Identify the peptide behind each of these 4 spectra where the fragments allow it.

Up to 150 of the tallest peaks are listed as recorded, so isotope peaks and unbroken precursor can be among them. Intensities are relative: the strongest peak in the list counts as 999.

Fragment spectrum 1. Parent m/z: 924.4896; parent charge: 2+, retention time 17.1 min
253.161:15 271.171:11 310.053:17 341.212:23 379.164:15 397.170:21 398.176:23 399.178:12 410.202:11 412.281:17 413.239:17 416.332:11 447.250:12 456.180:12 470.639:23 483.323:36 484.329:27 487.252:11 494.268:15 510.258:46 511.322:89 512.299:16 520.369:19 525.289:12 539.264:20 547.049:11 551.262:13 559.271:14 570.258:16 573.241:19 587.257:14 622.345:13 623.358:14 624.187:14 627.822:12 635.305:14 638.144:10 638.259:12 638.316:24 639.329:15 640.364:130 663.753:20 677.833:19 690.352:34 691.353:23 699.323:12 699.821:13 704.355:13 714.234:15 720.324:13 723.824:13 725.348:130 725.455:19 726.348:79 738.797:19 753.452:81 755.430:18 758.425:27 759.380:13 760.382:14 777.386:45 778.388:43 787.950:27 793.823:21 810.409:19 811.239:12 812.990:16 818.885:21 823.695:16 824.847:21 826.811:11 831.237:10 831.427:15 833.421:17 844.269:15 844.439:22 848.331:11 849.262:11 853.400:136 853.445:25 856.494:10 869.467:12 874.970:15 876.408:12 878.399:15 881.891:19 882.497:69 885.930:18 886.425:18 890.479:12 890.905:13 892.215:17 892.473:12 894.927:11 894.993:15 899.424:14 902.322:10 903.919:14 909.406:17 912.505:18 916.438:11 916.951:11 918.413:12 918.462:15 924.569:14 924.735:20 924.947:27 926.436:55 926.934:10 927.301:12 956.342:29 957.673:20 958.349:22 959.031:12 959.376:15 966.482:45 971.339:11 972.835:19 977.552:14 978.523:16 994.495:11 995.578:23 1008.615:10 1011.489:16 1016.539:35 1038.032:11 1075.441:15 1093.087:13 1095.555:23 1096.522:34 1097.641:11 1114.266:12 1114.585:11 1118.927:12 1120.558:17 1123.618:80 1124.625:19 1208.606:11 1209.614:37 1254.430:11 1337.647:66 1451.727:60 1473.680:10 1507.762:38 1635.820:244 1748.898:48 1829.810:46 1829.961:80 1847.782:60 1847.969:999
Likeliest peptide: VLQGLEIELQSQLSM(+31.99)K (high, 90%)
Ion assignments: 341.212 = b3+; 379.164 = y3-H2O+; 397.170 = y3+; 413.239 = int GLEI; 510.258 = y4+; 511.322 = b5+; 539.264 = y9-H2O++; 622.345 = b6-H2O+; 638.316 = y5+; 640.364 = b6+; 725.348 = y6+; 725.455 = a7+; 726.348 = y6+ M+1; 753.452 = b7+; 853.400 = y7+; 874.970 = y15++; 882.497 = b8+; 966.482 = y8+; 977.552 = b9-H2O+; 995.578 = b9+; 1095.555 = y9+; 1123.618 = b10+; 1124.625 = b10+ M+1; 1208.606 = y10+; 1337.647 = y11+; 1507.762 = y13+; 1635.820 = y14+; 1748.898 = y15+; 1847.969 = precursor+

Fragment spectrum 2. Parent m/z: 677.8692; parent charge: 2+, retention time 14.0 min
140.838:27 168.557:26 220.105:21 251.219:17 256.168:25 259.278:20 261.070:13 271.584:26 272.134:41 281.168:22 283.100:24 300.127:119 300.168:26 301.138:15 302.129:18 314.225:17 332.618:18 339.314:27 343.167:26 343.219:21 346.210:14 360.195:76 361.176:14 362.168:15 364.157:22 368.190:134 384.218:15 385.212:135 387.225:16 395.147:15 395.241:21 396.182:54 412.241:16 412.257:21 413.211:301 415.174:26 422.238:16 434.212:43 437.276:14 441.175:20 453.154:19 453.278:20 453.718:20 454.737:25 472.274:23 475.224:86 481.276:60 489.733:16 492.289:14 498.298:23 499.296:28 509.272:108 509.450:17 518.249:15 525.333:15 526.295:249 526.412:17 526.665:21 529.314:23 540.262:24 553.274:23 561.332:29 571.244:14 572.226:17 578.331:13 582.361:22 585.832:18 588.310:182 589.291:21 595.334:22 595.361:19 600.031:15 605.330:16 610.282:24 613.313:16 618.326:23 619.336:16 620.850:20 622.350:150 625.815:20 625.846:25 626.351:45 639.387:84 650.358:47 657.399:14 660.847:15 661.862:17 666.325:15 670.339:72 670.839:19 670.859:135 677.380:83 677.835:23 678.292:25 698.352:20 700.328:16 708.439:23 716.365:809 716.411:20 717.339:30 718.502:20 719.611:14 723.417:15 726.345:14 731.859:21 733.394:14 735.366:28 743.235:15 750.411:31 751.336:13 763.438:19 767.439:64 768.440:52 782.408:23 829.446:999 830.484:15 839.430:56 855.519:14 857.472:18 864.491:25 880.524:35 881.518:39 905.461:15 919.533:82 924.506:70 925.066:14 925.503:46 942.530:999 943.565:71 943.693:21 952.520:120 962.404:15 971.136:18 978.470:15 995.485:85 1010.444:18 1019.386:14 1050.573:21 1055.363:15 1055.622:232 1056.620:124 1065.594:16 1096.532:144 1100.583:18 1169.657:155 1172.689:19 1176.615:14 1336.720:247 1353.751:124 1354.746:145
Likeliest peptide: NANILLQIDNAR (very high, 99%)
Ion assignments: 272.134 = a3+; 283.100 = b3-NH3+; 300.127 = b3+; 343.167 = y3-NH3+; 360.195 = y3+; 396.182 = b4-NH3+; 413.211 = b4+; 475.224 = y4+; 498.298 = a5+; 509.272 = b5-NH3+; 526.295 = b5+; 588.310 = y5+; 620.850 = y11++; 622.350 = b6-NH3+; 639.387 = b6+; 698.352 = y6-H2O+; 716.365 = y6+; 750.411 = b7-NH3+; 767.439 = b7+; 768.440 = b7+ M+1; 829.446 = y7+; 880.524 = b8+; 924.506 = y8-H2O+; 925.503 = y8-H2O+ M+1; 942.530 = y8+; 1055.622 = y9+; 1056.620 = y9+ M+1; 1169.657 = y10+

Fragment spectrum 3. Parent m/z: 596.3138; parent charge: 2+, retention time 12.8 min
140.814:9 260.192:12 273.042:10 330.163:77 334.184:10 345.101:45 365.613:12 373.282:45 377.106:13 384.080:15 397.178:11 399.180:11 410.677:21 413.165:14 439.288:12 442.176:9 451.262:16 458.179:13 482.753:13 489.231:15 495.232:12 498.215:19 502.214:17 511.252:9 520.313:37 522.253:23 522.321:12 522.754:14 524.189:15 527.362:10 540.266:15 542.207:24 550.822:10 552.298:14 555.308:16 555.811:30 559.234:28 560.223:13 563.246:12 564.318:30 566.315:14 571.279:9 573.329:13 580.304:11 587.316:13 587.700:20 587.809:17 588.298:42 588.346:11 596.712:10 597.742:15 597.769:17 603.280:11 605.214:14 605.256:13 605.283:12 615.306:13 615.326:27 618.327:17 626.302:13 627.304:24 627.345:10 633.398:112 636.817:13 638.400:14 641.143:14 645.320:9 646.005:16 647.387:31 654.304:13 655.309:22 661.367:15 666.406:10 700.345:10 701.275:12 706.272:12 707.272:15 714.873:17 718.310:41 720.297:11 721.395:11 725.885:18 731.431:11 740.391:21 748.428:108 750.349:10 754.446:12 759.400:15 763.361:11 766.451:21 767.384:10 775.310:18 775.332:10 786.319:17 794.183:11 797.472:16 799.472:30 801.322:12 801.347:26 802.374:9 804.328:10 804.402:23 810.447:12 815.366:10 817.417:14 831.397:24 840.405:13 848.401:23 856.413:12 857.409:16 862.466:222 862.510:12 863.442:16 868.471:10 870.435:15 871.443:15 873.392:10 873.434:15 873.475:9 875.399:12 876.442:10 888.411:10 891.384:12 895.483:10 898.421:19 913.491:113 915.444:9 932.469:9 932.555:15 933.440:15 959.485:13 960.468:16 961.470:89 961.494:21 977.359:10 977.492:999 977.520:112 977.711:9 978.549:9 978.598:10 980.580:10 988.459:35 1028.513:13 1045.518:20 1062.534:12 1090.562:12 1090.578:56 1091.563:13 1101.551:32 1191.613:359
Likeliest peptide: TLN(+0.98)NDIM(+15.99)LIK (very high, 99%)
Ion assignments: 260.192 = y2+; 330.163 = b3+; 345.101 = int N(+0.98)ND; 373.282 = y3+; 520.313 = y4+; 542.207 = b5-NH3+; 559.234 = b5+; 564.318 = precursor-CH4SO++; 587.316 = precursor-H2O++; 633.398 = y5+; 654.304 = b6-H2O+; 748.428 = y6+; 801.347 = b7-H2O+; 862.466 = y7+; 913.491 = y8-CH4SO+; 959.485 = y8-H2O+; 960.468 = y8-NH3+; 977.492 = y8+; 1045.518 = b9+; 1090.578 = y9+

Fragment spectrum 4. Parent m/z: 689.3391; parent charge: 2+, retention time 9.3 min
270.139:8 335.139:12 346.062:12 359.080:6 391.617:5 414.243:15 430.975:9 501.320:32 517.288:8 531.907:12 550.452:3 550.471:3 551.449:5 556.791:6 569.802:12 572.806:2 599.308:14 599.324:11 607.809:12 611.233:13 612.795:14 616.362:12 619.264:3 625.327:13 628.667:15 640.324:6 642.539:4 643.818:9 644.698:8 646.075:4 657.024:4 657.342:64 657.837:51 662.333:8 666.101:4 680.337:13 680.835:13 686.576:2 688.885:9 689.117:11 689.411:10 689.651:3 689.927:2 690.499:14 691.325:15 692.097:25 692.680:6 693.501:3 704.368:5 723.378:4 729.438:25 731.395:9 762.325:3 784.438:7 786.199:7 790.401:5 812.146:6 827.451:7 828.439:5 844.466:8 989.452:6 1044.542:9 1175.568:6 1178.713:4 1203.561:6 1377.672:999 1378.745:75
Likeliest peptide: M(+15.99)SVEADIN(+0.98)GLRR (moderate, 80%) or anything else (very low, 20%)
Ion assignments: 501.320 = y4+; 599.324 = y5-NH3+; 616.362 = y5+; 657.342 = precursor-CH4SO++; 680.337 = precursor-H2O++; 680.835 = precursor-NH3++; 729.438 = y6+; 762.325 = b7+; 827.451 = y7-NH3+; 844.466 = y7+; 1044.542 = y9+; 1175.568 = a11+; 1203.561 = b11+; 1377.672 = precursor+

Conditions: Source organism: Homo sapiens. Protease: trypsin. Instrument: timsTOF Pro, CID.